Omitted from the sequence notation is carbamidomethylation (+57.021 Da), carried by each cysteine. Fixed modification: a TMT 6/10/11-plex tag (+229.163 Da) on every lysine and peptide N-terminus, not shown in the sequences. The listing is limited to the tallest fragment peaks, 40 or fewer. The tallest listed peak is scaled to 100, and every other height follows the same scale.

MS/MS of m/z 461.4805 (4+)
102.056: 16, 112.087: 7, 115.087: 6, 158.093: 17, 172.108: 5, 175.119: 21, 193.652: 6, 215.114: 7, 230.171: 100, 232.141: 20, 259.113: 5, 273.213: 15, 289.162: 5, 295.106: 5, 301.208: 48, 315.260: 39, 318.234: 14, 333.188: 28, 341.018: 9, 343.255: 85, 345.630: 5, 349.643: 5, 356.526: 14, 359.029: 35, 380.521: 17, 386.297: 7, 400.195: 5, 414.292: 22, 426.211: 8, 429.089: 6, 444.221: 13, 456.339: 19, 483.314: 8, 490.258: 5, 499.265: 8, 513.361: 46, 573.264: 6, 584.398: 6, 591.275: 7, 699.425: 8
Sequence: ILGADTSVDLEETGR + a calcium ion in place of two protons (+37.947 Da) (site open)
Assignment confidence: 0.90
Source protein: ATP synthase F(1) complex subunit alpha, mitochondrial (Atp5f1a, Q03265)
Protein positions: 59-73
Precursor neutral mass: 1841.893 Da
Peak annotations: {"whole tag": 230.171, "b1": 343.255, "b3": 513.361, "a1": 315.260, "y3": 333.188, "y1": 175.119, "y2": 232.141, "b2": 456.339, "y1-NH3": 158.093, "imm E": 102.056, "y4-H2O": 444.221, "b5": 699.425, "y2-NH3": 215.114, "y5": 591.275, "imm R-NH3": 112.087, "b4": 584.398, "y5-H2O": 573.264}

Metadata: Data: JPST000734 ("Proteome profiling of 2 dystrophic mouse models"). Species of origin: Mus musculus. Experimental condition: strain: C57BL/6 background; material: tibialis anterior muscle; health: mixed: healthy and Duchenne muscular dystrophy models; time: 80 weeks of age; multiplexed genotypes: wild type, mdx, mdx52 (3 mice each); fraction: IEF fraction 01. Proteins were subjected to digestion with trypsin. The instrument was Q Exactive, and the fragmentation method was HCD.